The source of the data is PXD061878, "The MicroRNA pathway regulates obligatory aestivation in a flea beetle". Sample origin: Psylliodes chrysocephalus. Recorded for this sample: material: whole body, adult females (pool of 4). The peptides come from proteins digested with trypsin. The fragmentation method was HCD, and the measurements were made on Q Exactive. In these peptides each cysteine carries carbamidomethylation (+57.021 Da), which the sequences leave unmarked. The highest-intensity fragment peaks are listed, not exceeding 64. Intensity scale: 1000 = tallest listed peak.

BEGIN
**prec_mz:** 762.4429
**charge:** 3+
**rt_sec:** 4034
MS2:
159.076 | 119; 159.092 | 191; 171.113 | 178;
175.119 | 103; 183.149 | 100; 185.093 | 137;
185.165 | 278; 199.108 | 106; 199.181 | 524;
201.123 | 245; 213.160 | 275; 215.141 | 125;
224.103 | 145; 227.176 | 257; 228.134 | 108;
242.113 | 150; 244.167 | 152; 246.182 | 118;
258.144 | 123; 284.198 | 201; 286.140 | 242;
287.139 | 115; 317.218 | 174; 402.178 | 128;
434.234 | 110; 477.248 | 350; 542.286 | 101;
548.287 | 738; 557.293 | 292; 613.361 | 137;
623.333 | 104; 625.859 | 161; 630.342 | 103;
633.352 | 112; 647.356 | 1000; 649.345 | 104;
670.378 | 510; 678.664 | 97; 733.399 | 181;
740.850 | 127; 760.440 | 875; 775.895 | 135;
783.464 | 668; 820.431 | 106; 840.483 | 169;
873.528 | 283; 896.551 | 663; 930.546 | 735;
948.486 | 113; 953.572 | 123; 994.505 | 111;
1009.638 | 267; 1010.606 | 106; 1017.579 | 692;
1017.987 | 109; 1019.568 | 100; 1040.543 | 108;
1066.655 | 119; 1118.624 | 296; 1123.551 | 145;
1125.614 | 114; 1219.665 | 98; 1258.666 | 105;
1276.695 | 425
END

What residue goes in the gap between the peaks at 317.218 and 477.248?
The gap comes to 160.030. The residue that fits is cysteine (C) with carbamidomethylation, residue mass 160.031.

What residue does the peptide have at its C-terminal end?
Lysine (K).

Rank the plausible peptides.
LIKEEGLLIGTTSGLLVACAVK, probability 0.99

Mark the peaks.
159.08 [int(GT)] | 171.11 [int(GL)] | 185.17 [int(LV-CO)] | 199.18 [a(2)] | 213.16 [int(LV)] | 227.18 [b(2)] | 246.18 [y(2)] | 258.14 [int(KE)] | 284.20 [int(GLL)] | 317.22 [y(3)] | 477.25 [y(4)] | 548.29 [y(5)] | 613.36 [b(5)] | 630.34 [y(13)-NH3++] | 647.36 [y(6)] | 670.38 [b(6)] | 760.44 [y(7)] | 783.46 [b(7)] | 873.53 [y(8)] | 896.55 [b(8)] | 930.55 [y(9)] | 1009.64 [b(9)] | 1017.58 [y(10)] | 1066.66 [b(10)] | 1118.62 [y(11)] | 1219.67 [y(12)] | 1276.70 [y(13)]

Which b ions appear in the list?
b2, b5, b6, b7, b8, b9 and b10.

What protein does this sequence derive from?
cystathionine beta-synthase (PSYICH_LOCUS253, A0A9P0G437), residues 310 to 331.

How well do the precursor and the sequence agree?
The calculated value is m/z 762.4431, and the resulting error is -0.3 ppm.

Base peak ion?
At m/z 647.356 the ion is y(6), which denotes the last 6 residues (VACAVK), charge 1+.